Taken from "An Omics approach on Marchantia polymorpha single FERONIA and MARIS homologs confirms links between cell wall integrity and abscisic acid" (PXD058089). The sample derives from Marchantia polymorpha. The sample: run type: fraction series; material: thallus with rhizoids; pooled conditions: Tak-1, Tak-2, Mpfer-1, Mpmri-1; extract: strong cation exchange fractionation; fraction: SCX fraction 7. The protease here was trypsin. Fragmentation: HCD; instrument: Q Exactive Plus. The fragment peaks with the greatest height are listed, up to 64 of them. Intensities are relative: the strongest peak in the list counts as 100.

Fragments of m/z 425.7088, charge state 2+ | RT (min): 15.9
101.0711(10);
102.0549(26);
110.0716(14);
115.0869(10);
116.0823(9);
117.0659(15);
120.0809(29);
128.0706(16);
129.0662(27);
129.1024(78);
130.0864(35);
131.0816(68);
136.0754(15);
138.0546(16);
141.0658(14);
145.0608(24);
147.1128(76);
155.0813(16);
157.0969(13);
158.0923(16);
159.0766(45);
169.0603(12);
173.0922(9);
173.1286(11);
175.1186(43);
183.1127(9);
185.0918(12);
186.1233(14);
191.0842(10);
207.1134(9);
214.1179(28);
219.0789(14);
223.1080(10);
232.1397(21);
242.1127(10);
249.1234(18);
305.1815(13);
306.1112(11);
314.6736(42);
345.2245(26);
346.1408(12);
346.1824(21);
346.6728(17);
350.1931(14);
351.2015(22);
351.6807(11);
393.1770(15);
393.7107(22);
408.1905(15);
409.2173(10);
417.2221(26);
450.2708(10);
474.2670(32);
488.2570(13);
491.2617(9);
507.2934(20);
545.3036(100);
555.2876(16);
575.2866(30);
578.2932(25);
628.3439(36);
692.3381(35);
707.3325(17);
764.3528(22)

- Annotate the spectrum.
  175.1186	y(1)
232.1397	y(2)
345.2245	y(3)
474.2670	y(4)
545.3036	y(5)
692.3381	y(6)
346.6728	y(6)²⁺
159.0766	b(2)
306.1112	b(3)
158.0923	y(1)-NH3
628.3439	y(6)-CH4SO
314.6736	y(6)-CH4SO²⁺
141.0658	b(2)-H2O
242.1127	b(3)-CH4SO
131.0816	a(2)
393.7107	precursor-CH4SO²⁺
102.0549	imm E

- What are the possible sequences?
  SAM(+15.99)AELGR
P(correct): 99%
Apparently also in the isolation window: SGESWSAK (2+, m/z 426.20): b(2) 145.0608, y(1) 147.1128, y(3) 305.1815, y(4) 491.2617, y(5) 578.2932, y(6) 707.3325, y(7) 764.3528